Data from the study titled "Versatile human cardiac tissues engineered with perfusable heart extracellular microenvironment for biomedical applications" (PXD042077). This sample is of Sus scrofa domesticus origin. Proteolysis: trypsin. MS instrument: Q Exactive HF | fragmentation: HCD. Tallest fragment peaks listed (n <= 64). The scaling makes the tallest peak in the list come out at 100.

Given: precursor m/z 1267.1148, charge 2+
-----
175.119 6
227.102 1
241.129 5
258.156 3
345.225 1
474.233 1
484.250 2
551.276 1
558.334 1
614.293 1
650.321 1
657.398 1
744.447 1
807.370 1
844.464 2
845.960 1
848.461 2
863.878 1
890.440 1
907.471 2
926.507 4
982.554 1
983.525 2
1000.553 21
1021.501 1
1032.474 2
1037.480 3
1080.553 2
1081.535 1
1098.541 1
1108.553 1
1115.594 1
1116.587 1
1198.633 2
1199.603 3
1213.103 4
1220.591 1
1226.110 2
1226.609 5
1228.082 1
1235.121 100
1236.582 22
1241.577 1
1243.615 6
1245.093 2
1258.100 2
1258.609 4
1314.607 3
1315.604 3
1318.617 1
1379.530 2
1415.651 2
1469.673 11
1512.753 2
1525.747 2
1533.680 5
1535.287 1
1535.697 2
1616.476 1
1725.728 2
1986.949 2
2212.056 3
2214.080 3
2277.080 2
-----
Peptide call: TRPEFYLNSYM[+15.9949]DQQSVVNAVR
Match confidence: very high
Mods: oxidation on M11
Monoisotopic mass: 2532.2067 Da
Precursor mass error: +3.3 ppm
Intensity explained: 65%
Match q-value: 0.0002
Measured neutral mass: 2532.215 Da
Explained peaks:
y1	175.12
b2-NH3	241.13
b2	258.16
y3	345.23
b4	484.25
y5	558.33
b5-NH3	614.29
internal PEFYL	650.32
y6	657.40
y7	744.45
b7-NH3	890.44
b7	907.47
y9-H2O	982.55
y9-NH3	983.53
y9	1000.55
b8	1021.50
a9	1080.55
y10-NH3	1098.54
b9	1108.55
y10	1115.59
parent-CH4SO^2+	1235.12
parent-H2O^2+	1258.10
parent-NH3^2+	1258.61
b12-CH4SO	1469.67
b12	1533.68
y19-CH4SO	2212.06